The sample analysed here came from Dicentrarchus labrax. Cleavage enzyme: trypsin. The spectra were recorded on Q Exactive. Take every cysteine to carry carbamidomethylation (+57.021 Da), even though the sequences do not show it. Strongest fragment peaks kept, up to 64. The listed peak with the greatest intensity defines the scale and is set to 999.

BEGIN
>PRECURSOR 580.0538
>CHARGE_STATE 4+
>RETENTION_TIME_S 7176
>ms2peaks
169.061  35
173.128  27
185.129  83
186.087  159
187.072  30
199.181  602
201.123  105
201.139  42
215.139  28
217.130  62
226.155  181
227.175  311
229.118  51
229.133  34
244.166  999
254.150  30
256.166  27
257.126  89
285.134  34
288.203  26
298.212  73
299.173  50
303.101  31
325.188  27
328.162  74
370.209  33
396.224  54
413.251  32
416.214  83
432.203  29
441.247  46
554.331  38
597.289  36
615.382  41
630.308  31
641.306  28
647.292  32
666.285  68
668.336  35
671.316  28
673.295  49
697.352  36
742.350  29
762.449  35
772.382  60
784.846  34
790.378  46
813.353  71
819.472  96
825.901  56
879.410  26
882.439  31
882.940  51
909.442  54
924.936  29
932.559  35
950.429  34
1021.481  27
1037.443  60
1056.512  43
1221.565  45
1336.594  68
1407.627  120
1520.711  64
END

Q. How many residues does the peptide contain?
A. 23 residues long.

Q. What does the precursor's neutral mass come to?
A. Neutral mass = 4 × (m/z − 1.00728) = 2316.186 Da.

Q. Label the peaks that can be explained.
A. y2 +PK at 244.166, y4 +GD at 416.214, y6 +VD at 630.308, y8 +AA at 772.382, y9 +H at 909.442, y10 +F at 1056.512, y11 2+ +H at 597.289, y13 2+ +LS at 697.352, y15 2+ +DA at 790.378, y16 2+ +A at 825.901, y17 2+ +L at 882.439, b2 +LL at 227.175, b3 +A at 298.212, b6 +AGQ at 554.331, y2-H2O at 226.155, a2 at 199.181, internal LS-CO at 173.128, internal LA at 185.129, internal GQ at 186.087, internal AD at 187.072, internal LS at 201.123, internal LAA at 256.166, internal AGQ at 257.126, internal HF at 285.134, internal GQL at 299.173, internal AAGQ at 328.162, internal AGQL at 370.209, y17 2+ M+1 at 882.940

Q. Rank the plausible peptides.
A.
1. LLAAGQLADALSHFHAAVDGDPK: 99%

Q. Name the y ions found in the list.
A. y2, y4, y6, y8, y9, y10, y11, y13, y15, y16 and y17.